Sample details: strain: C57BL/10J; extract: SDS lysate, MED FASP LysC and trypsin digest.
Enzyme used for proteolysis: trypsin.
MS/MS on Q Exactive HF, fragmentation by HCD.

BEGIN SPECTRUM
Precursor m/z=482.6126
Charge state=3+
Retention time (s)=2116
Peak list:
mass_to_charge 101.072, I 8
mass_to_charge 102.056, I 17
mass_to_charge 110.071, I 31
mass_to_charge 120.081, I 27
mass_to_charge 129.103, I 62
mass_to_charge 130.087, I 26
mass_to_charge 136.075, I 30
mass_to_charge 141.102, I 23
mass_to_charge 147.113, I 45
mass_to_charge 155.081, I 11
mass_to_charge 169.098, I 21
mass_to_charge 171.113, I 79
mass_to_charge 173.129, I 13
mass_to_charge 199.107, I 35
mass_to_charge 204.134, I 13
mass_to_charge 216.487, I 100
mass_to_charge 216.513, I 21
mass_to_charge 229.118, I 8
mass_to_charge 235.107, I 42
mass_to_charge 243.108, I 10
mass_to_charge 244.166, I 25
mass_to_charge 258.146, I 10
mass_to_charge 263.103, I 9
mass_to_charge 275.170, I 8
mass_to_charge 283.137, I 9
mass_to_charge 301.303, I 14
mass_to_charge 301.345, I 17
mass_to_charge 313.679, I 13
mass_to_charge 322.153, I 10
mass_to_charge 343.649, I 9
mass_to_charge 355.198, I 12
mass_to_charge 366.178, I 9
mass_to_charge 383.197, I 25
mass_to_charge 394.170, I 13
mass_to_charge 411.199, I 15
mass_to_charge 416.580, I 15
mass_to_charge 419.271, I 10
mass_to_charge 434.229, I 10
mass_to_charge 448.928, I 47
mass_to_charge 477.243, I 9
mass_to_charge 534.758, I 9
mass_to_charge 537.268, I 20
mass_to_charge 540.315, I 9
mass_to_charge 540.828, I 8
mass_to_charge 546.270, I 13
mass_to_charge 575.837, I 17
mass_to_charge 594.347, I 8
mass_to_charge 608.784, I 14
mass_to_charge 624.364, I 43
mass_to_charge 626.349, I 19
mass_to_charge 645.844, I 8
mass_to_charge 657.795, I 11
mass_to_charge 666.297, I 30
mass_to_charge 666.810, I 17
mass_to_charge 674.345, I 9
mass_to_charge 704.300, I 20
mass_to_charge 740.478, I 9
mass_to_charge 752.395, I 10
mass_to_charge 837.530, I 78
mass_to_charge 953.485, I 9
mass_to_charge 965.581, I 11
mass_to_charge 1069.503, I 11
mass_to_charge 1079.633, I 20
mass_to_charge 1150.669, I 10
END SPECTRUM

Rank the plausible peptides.
TPPANGAPPRVLQK
Estimated confidence: very strong, 99%

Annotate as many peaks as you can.
147.113 y1 +K, 275.170 y2 +Q, 244.166 y4²⁺ +VL, 740.478 y6 +PR, 837.530 y7 +P, 419.271 y7²⁺, 965.581 y9 +GA, 1079.633 y10 +N, 540.315 y10²⁺, 1150.669 y11 +A, 575.837 y11²⁺, 624.364 y12²⁺ +P, 416.580 y12³⁺, 448.928 y13³⁺ +P, 199.107 b2 +TP, 129.103 y1-H2O, 130.087 y1-NH3, 258.146 y2-NH3, 171.113 a2, 243.108 internal ANG, 283.137 internal PAN, 411.199 internal PANGA, 101.072 imm(Q)